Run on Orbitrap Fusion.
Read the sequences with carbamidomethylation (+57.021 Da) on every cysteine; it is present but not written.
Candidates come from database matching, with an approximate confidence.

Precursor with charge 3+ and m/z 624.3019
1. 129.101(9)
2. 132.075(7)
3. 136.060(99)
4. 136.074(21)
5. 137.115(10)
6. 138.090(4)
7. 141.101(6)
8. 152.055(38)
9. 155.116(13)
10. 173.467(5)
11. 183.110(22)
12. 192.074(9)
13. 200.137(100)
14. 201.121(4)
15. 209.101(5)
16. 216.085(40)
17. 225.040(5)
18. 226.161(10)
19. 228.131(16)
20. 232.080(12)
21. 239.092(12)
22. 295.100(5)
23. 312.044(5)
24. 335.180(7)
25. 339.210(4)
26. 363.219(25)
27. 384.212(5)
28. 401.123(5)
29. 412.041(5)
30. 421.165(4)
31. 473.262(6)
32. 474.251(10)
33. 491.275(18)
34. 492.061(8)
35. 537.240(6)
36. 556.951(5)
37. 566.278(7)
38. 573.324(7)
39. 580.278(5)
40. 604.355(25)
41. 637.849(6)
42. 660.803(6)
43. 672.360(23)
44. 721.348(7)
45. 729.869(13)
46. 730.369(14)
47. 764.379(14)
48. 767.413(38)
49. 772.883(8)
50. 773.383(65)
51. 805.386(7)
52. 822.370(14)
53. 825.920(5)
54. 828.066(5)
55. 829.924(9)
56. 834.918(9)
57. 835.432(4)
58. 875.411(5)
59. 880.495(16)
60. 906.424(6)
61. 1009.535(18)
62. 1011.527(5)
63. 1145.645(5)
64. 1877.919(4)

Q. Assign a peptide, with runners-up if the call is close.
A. NLSDS(+79.97)EK(+8.01)ELYIQHAK(+8.01)
Posterior probability: 0.99

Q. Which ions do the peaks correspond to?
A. a2 = 200.137, y13-H3PO4²⁺ = 773.383, y6 = 767.413, y3 = 363.219, y5 = 604.355, y11-H3PO4²⁺ = 672.360, int LS-H2O = 183.110, immonium Y = 136.074, y8 = 1009.535, y4 = 491.275, b2 = 228.131, y7 = 880.495, y12-H3PO4²⁺ iso1 = 730.369, y13²⁺ = 822.370, y12-H3PO4²⁺ = 729.869, y1-H2O = 137.115, y4-NH3 = 474.251, y2 = 226.161, y14-H3PO4²⁺ = 829.924, y11²⁺ = 721.348, y9²⁺ = 573.324, y10²⁺ = 637.849, y4-H2O = 473.262, y6²⁺ = 384.212, int HA = 209.101, y9 = 1145.645, int LS = 201.121

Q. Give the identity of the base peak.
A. m/z 200.137 is assigned as a2, that is, the first 2 residues (NL), charge 1+, minus CO.